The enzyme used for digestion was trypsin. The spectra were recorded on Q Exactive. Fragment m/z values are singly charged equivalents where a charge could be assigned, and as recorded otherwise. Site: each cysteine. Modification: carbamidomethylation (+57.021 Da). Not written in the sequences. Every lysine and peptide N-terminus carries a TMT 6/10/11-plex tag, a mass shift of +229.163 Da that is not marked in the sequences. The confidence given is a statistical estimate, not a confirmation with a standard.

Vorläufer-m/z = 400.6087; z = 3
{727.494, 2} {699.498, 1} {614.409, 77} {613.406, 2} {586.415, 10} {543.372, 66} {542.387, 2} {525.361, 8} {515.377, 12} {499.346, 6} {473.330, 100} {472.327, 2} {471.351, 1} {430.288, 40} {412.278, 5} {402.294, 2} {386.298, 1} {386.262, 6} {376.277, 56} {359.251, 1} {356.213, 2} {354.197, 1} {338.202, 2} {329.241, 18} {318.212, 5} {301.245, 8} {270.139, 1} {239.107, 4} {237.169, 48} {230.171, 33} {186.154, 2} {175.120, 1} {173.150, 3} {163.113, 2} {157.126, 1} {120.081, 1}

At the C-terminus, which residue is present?
Lysine, written K.

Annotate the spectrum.
376.277: y1, 473.330: y2, 237.169: y2²⁺, 586.415: y3, 329.241: b1, 430.288: b2, 543.372: b3, 614.409: b4, 727.494: b5, 359.251: y1-NH3, 412.278: b2-H2O, 525.361: b3-H2O, 301.245: a1, 402.294: a2, 515.377: a3, 699.498: a5, 230.171: intact tag

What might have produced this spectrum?
VTLAIPK (prob. 99%)

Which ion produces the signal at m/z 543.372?
Identity of m/z 543.372: b3 - the first 3 residues (VTL), charge 1+.

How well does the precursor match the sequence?
The calculated m/z equals 400.6091; accordingly, the error equals -1.0 ppm.

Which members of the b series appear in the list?
b1, b2, b3, b4 and b5.